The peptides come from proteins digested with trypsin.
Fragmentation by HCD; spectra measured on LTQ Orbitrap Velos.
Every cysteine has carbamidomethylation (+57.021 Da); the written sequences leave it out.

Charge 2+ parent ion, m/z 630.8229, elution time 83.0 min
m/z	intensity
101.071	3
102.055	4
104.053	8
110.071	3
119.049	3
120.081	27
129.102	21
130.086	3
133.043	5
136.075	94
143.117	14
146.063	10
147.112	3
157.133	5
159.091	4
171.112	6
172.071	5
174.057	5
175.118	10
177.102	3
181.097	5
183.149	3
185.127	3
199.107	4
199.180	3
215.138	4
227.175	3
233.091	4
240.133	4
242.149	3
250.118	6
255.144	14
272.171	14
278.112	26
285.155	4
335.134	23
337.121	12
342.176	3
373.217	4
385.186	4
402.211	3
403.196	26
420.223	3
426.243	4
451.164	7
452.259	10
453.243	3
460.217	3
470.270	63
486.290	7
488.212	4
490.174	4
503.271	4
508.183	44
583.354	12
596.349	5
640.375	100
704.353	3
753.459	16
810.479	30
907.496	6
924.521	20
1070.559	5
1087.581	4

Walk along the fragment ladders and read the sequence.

The neutral mass calculated from the precursor m/z 630.8229 and charge 2+ is 1259.631 Da.

Beginning at water plus a proton (19.018), read the y ions from the C-terminus:
y1 175.118: +156.100 = R
y2 272.171: +97.053 = P
y3 373.217: +101.046 = T
y4 470.270: +97.053 = P
y5 583.354: +113.084 = L/I
y6 640.375: +57.021 = G
y7 753.459: +113.084 = L/I
y8 810.479: +57.020 = G
y9 924.521: +114.042 = N
y10 1087.581: +163.060 = Y
Last y ion to whole peptide (MH+): 173.06 = M with the terminal +42.01

b ions: N-terminus first, starting mass one proton (1.007):
b1 174.057: +173.050 = M with the terminal +42.01
b2 337.121: +163.064 = Y
b3 451.164: +114.043 = N
b4 508.183: +57.019 = G

The spectrum is assigned to (+42.01)-MYNGIGLPTPR, calculated mass 1259.633 Da. Note that the steps do not separate L from I.

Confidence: high, 99%
Annotated peaks: y1 (175.118), y2 (272.171), y3 (373.217), y4 (470.270), y5 (583.354), y6 (640.375), y7 (753.459), y8 (810.479), y9 (924.521), y10 (1087.581), b1 (174.057), b2 (337.121), b3 (451.164), b4 (508.183), y2-NH3 (255.144), y4-H2O (452.259), y4-NH3 (453.243), y9-NH3 (907.496), y10-NH3 (1070.559), b4-H2O (490.174), a1 (146.063), GI-CO internal (143.117), GI internal (171.112), NG internal (172.071), PT-H2O internal (181.097), PT internal (199.107), YN-CO internal (250.118), YN internal (278.112), NGI internal (285.155), YNG internal (335.134), NGIG internal (342.176), imm(M) (104.053), imm(Y) (136.075)